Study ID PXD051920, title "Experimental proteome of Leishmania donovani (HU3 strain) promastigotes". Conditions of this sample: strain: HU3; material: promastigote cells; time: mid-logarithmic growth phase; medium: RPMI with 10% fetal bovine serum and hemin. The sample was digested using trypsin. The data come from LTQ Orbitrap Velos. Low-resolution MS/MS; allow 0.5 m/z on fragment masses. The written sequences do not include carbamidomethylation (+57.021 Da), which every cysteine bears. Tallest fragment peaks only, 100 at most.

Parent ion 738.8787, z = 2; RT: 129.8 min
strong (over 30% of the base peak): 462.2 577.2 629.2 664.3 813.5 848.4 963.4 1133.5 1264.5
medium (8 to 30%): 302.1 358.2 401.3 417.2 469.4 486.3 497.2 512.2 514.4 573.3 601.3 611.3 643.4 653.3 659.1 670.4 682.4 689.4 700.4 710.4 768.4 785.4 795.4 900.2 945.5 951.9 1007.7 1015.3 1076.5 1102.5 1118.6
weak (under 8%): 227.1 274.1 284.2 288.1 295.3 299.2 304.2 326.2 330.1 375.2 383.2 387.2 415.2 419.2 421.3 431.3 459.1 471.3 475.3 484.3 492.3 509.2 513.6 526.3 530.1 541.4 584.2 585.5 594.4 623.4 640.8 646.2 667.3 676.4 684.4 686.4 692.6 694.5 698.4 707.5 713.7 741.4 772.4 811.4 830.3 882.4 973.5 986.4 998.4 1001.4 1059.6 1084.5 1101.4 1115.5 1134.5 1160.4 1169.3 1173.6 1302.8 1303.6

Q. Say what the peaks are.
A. y2 at 304.2, b3-H2O at 326.2, y3-NH3 at 358.2, y3 at 375.2, b4-H2O at 383.2, b4 at 401.3, y4 at 462.2, a5 at 486.3, b5-NH3 at 497.2, b5 at 514.4, y5 at 577.2, a6 at 601.3, b6-H2O at 611.3, b6 at 629.2, y6-H2O at 646.2, y6 at 664.3, y13^2+ at 689.4, a8 at 785.4, b8-H2O at 795.4, b8 at 813.5, y8-H2O at 830.3, y8 at 848.4, b9-H2O at 882.4, y9 at 963.4, y10 at 1076.5, b11-H2O at 1084.5, b11 at 1102.5, y11-H2O at 1115.5, y11 at 1133.5, y11 M+1 at 1134.5, b12 at 1173.6, y12 at 1264.5

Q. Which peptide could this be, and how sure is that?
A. VIMGLDLASDSAER (very likely, 95%)

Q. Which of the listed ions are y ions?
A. y2, y3, y4, y5, y6, y8, y9, y10, y11, y12 and y13.